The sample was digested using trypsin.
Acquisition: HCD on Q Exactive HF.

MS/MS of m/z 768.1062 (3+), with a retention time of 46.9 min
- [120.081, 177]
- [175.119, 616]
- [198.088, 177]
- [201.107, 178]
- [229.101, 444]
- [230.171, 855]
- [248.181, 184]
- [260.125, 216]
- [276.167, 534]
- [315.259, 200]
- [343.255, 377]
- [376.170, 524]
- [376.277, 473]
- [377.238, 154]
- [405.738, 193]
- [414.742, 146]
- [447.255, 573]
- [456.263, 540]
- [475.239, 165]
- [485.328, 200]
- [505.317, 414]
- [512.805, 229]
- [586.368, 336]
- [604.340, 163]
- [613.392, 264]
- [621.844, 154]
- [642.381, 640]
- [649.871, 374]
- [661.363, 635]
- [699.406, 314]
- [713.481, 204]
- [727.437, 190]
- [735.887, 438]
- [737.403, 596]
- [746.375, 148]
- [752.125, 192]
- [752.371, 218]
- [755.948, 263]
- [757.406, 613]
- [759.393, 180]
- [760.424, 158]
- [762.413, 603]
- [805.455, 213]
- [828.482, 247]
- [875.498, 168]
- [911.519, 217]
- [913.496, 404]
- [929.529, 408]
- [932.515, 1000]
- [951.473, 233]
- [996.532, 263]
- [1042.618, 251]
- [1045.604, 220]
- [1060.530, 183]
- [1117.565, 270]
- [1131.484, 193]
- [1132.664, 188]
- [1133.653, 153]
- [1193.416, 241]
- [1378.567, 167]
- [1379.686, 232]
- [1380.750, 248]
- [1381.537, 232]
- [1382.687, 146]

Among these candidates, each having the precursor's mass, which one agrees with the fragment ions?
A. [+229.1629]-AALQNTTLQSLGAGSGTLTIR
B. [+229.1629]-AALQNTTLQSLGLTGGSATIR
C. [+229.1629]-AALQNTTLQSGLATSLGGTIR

Chosen: B ([+229.1629]-AALQNTTLQSLGLTGGSATIR).

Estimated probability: 99%
Explained peaks:
175.119 → y1+
604.340 → y6+
661.363 → y7+
762.413 → y8+
875.498 → y9+
932.515 → y10+
1045.604 → y11+
485.328 → b3+
613.392 → b4+
727.437 → b5+
828.482 → b6+
929.529 → b7+
1042.618 → b8+
621.844 → y13-H2O++
911.519 → b7-H2O+
260.125 → int SAT
230.171 → cleaved tag